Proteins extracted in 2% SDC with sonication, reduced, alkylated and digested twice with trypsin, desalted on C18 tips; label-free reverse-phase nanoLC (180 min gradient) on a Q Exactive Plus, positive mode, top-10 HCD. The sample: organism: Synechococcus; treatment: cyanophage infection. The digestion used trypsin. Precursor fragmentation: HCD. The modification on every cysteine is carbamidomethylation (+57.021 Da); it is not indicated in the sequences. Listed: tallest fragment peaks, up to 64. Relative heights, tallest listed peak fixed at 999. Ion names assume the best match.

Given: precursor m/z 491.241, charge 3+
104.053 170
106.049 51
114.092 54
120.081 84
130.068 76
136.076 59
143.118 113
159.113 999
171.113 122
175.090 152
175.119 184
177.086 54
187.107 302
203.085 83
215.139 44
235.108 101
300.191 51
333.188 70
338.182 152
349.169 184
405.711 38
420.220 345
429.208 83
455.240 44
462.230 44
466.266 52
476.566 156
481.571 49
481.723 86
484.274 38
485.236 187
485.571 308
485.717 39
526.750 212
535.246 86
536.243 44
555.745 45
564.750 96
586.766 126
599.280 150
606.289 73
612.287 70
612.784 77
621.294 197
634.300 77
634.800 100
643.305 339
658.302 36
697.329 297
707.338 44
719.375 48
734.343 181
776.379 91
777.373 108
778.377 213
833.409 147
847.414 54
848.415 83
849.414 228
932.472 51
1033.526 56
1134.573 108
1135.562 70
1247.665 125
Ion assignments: none
Putative peptide: no confident match